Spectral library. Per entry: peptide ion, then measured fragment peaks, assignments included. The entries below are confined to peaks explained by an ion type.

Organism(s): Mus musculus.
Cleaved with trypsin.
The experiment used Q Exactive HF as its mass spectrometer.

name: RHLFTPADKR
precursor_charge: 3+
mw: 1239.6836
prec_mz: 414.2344
moz: [687.376, 655.367, 637.357, 627.371, 586.330, 554.321, 526.325, 489.278, 472.250, 418.239, 407.251, 379.255, 319.182, 303.214, 293.669, 284.124, 277.664, 277.141, 204.129, 175.119, 120.081, 112.087, 110.072]
i: [12, 19, 11, 11, 100, 33, 13, 23, 35, 10, 70, 8, 23, 98, 65, 11, 16, 10, 17, 49, 84, 12, 23]
assignment: ["y6+", "b5+", "b5-H2O+", "a5+", "y5+", "b4+", "a4+", "y4+", "y4-NH3+", "y3+", "b3+", "a3+", "b5-H2O++", "y2+", "y5++", "internal PAD", "b4++", "b2-NH3+", "b3++", "y1+", "imm. F", "imm. R-NH3", "imm. H"]
How sure: secure, 99%